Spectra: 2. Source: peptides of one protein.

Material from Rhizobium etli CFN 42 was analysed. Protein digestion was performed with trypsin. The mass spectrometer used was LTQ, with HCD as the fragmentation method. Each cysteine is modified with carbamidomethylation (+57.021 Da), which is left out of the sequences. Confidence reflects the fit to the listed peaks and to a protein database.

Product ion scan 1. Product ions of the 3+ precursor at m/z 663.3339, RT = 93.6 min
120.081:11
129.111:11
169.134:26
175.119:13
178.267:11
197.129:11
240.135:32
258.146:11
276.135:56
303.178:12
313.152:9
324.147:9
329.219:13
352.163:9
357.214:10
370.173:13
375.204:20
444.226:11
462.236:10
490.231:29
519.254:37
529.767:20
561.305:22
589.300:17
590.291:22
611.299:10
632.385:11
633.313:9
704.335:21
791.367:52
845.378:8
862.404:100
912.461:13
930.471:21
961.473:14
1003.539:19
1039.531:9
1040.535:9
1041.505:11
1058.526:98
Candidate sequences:
* VSAVGFGPSQPVASNASEAGR - high
Ions assigned: {"120.081": "immonium F", "169.134": "int PV-CO", "175.119": "y1", "197.129": "int PV", "240.135": "b3-H2O", "258.146": "b3", "303.178": "y3", "313.152": "int PSQ", "329.219": "a4", "357.214": "b4", "370.173": "int GPSQ", "375.204": "int AVGF", "519.254": "y5", "529.767": "y11^2", "561.305": "b6", "590.291": "y6", "704.335": "y7", "791.367": "y8", "845.378": "y9-NH3", "862.404": "y9", "912.461": "b10-H2O", "930.471": "b10", "961.473": "y10", "1041.505": "y11-NH3", "1058.526": "y11"}

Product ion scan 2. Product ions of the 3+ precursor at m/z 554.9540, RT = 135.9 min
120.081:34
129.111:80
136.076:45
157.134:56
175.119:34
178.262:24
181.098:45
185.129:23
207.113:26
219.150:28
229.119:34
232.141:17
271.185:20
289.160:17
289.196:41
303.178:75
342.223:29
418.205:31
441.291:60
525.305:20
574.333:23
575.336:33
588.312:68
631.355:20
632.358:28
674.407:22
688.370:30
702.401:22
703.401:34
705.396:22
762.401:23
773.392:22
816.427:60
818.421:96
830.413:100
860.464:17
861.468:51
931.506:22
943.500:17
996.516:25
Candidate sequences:
* ALSVADYLGGQGIDQR - high
Ions assigned: {"136.076": "immonium Y", "157.134": "a2", "175.119": "y1", "185.129": "b2", "303.178": "y2", "418.205": "y3", "588.312": "y5", "773.392": "y7", "830.413": "y8", "943.500": "y9"}

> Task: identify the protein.
Outer membrane lipoprotein (ompA, Q2K6F8).

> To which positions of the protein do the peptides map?
ALSVADYLGGQGIDQR (168-183), VSAVGFGPSQPVASNASEAGR (185-205).

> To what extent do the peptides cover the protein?
covered=37; length=221 residues; coverage=17%